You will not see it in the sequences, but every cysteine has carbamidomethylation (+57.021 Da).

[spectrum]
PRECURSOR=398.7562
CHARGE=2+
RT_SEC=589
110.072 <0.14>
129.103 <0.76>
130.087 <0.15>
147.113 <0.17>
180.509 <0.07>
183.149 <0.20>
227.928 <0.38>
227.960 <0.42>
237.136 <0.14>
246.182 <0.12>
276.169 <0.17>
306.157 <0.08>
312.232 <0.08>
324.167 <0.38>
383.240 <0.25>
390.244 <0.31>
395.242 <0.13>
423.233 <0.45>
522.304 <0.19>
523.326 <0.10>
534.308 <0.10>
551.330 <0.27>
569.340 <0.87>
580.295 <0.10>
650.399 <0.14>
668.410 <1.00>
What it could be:
#1 KVSVHVK - 0.99
Modifications: none
Explained intensity: 77%
Backbone bonds with an ion: 5 of 6
Observed mass: 795.498 Da
Peak assignments: 110.072 imm. H, 129.103 y1-H2O, 130.087 y1-NH3, 147.113 y1, 237.136 internal-VH, 246.182 y2, 276.169 b5^2, 306.157 internal-SVH-H2O, 324.167 internal-SVH, 383.240 y3, 390.244 parent-NH3^2, 423.233 internal-VSVH, 534.308 b5-NH3, 551.330 b5, 569.340 y5, 650.399 b6, 668.410 y6

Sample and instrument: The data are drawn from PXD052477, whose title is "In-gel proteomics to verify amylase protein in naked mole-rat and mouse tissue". The study's record names Mus musculus and Heterocephalus glaber. The sample: extract: in-gel tryptic digest. Proteins were cut into peptides with trypsin. Fragment spectra were generated by HCD and measured on Orbitrap Exploris 480.